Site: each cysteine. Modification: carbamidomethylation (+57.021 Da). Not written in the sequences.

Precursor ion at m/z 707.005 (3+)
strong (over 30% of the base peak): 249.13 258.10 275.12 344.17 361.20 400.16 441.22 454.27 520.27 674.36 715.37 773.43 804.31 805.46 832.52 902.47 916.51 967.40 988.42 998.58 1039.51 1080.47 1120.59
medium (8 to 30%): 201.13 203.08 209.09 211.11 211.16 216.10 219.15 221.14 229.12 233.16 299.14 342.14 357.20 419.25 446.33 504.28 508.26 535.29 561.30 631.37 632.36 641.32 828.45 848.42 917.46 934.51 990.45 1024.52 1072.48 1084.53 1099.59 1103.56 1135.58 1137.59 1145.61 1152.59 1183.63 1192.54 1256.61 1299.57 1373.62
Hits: {"HHADVEDYIHEVIAEWR": 0.90}
Modifications: none
Calculated monoisotopic mass: 2117.9919 Da
Matched intensity: 32%
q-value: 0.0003
Observed mass: 2117.993 Da
Residues whose order the peaks leave open: A3-Y8, I13-E15, W16-R17
Peak annotations: 275.12 = b2, 344.17 = y2-NH3, 361.20 = y2, 520.27 = y8(2+), 674.36 = y5, 773.43 = y6, 902.47 = y7, 967.40 = b8, 1039.51 = y8, 1080.47 = b9, 1135.58 = y9-NH3, 1152.59 = y9

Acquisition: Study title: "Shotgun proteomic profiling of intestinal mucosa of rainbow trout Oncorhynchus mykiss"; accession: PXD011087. Taxon: Oncorhynchus mykiss. Recorded for this sample: material: posterior intestinal mucosa; treatment: Yersinia ruckeri biotype 2 (A7959-11) bath exposure; time: 3 days post exposure; extract: FASP tryptic digest. Digestion was done with trypsin. Spectrometer: TripleTOF 5600.